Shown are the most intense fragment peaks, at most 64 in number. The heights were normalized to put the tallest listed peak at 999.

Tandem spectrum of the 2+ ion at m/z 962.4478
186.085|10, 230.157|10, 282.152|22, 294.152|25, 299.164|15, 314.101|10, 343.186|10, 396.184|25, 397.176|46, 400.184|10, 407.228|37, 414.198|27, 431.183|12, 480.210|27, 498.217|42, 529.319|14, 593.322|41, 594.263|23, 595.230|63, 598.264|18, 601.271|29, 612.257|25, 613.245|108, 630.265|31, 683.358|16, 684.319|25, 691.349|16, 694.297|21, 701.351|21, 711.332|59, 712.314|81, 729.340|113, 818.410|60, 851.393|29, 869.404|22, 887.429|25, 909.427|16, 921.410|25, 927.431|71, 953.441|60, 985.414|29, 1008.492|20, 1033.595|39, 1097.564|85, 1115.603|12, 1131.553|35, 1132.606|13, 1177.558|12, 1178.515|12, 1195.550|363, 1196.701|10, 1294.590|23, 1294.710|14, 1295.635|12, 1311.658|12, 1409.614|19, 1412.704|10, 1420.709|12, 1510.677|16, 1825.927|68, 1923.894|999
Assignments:
294.15 → y2
407.23 → y3
593.32 → y4
818.41 → y6
985.41 → y7
1195.55 → y9
1510.68 → y12
186.09 → b2
299.16 → b3
414.20 → b4
630.27 → b6
729.34 → b7
887.43 → y7-H3PO4
1097.56 → y9-H3PO4
1131.55 → y9-CH4SO
1177.56 → y9-H2O
1178.52 → y9-NH3
1311.66 → y11-H3PO4
1412.70 → y12-H3PO4
396.18 → b4-H2O
397.18 → b4-NH3
498.22 → b5-NH3
612.26 → b6-H2O
613.25 → b6-NH3
711.33 → b7-H2O
712.31 → b7-NH3
1008.49 → b10-H3PO4
953.44 → precursor-H2O²⁺
Call: QGLDTDVPLS[Phospho]PQWLM[Oxidation]K
Confidence in the match: 99%
Lower-ranked matches: none
Calculated monoisotopic mass: 1922.8849 Da | Precursor error: -2.0 ppm | Share of listed intensity explained: 45% | Bonds covered: 10 of 15 | Measured neutral mass: 1922.881 Da | Order taken from the database: Q1-G2, T5-D6, P8-L9, P11-Q12, M15-K16

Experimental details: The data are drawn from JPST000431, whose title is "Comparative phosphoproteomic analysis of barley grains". Cleavage enzyme: trypsin. Instrument = TripleTOF 5600.